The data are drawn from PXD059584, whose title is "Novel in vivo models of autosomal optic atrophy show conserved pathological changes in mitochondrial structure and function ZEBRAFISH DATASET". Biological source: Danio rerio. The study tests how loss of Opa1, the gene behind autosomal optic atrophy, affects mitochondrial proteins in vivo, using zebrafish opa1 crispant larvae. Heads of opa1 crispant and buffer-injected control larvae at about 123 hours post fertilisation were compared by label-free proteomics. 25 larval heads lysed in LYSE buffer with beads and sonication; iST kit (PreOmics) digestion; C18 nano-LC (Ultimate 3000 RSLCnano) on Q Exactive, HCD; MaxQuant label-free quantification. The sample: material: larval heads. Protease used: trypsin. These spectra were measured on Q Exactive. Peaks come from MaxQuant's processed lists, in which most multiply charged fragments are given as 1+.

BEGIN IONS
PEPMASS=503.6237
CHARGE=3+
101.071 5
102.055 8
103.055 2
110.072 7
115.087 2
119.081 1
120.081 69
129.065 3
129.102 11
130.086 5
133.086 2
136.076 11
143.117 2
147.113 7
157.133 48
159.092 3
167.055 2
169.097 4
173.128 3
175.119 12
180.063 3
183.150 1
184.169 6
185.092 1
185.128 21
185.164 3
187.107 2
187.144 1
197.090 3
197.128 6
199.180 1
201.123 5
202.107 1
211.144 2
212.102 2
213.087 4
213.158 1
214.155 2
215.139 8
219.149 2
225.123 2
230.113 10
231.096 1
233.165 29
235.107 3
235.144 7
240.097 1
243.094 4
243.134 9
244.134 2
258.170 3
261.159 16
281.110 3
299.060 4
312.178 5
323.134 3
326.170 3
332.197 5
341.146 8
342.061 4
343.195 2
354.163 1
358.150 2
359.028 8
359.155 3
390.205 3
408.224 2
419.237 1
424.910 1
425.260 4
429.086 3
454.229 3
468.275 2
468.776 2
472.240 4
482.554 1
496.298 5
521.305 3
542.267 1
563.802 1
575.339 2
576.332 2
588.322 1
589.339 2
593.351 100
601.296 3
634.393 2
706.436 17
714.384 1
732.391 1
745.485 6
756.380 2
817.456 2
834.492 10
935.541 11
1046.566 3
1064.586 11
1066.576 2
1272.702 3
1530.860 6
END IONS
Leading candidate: ALFLETQLPALHR - 99%
Calculated monoisotopic mass: 1507.8511 Da
Precursor mass error: -1.2 ppm
Taxon: Danio rerio
Order not fixed by the main ion series: A1-L2
Assigned peaks: {"175.119": "y1+", "312.178": "y2+", "425.260": "y3+", "496.298": "y4+", "593.351": "y5+", "706.436": "y6+", "834.492": "y7+", "935.541": "y8+", "468.275": "y8++", "1064.586": "y9+", "589.339": "y10++", "185.128": "b2+", "332.197": "b3+", "1046.566": "y9-H2O+", "157.133": "a2+", "169.097": "PA internal", "183.150": "LP-CO internal", "211.144": "LP internal", "212.102": "TQ-H2O internal", "213.087": "ET-H2O internal", "215.139": "LE-CO internal", "225.123": "LE-H2O internal", "230.113": "TQ internal", "231.096": "ET internal", "233.165": "LF-CO internal", "243.134": "LE internal", "261.159": "LF internal", "341.146": "ETQ-H2O internal", "343.195": "TQL internal", "359.155": "ETQ internal", "419.237": "PALH internal", "472.240": "LETQ internal", "101.071": "immonium Q", "102.055": "immonium E", "110.072": "immonium H", "120.081": "immonium F", "468.776": "y8++ 13C"}